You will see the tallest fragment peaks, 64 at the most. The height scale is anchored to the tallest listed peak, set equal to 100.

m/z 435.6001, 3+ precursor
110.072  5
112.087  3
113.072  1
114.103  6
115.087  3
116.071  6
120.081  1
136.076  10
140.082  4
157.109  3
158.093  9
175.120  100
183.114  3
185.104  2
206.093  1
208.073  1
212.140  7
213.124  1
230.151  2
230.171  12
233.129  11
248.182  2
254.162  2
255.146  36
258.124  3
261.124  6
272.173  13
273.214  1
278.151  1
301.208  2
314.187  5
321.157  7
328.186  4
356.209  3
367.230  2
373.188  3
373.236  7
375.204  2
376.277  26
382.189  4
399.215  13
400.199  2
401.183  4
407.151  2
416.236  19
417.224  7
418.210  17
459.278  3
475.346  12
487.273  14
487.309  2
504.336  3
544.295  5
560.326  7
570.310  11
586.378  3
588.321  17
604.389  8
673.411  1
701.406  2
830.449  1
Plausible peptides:
  [+229.1629]-AN[+0.9840]ATIEVK[+229.1629] (99%)
Elemental formula: C52[13C]8H103N11[15N]2O18
Mass error: +2.4 ppm
Explained intensity: 30%
Order not shown by the fragments: none
Peak labels:
230.171 → intact tag
273.214 → a1
301.208 → b1
376.277 → y1
416.236 → b2
459.278 → a3
475.346 → y2
487.273 → b3
560.326 → a4
570.310 → b4-18
586.378 → y3-18
588.321 → b4
604.389 → y3
673.411 → a5
701.406 → b5
830.449 → b6

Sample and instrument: Species: Mus musculus. Conditions of this sample: strain: C57BL/6J; material: pancreatic islets.